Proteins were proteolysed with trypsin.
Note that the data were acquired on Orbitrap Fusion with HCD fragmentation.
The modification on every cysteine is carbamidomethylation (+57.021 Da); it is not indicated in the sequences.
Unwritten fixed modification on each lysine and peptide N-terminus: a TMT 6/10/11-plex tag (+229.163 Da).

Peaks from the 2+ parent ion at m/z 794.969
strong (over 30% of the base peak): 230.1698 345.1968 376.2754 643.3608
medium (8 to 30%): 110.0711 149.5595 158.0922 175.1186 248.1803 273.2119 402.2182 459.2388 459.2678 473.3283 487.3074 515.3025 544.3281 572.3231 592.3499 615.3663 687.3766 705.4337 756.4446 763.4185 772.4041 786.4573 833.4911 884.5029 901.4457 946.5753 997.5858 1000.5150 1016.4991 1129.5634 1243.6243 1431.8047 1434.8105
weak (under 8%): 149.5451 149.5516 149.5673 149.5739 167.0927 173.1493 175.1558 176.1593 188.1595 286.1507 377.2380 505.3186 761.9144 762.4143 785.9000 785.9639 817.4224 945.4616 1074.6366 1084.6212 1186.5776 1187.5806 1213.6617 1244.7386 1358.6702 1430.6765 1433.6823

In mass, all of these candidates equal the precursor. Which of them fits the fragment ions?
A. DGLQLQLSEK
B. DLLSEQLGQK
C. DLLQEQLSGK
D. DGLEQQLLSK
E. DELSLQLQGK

Best fit: A

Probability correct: 99%
Peak assignments: intact tag (230.1698), b4 (643.3608), y1 (376.2754), b1 (345.1968), b6 (884.5029), y3 (592.3499), b3 (515.3025), y4 (705.4337), b5 (756.4446), b2 (402.2182), a3 (487.3074), y5 (833.4911), y6 (946.5753), parent-NH3 2+ (786.4573), a4 (615.3663), b7 (997.5858), y2 (505.3186), parent-H2O 2+ (785.9639), y9 (1244.7386), b8 (1084.6212), y7 (1074.6366), b9 (1213.6617)
Probably mixed in: DNLAEEVEGVAGR, charge 2, m/z 794.41; its peaks: y1 (175.1186), b2 (459.2388), y5 (459.2678), b3 (572.3231), y7 (687.3766), b5 (772.4041), b6 (901.4457), y9 (945.4616), b7 (1000.5150), y10 (1016.4991), b8 (1129.5634), b9 (1186.5776), y12 (1243.6243)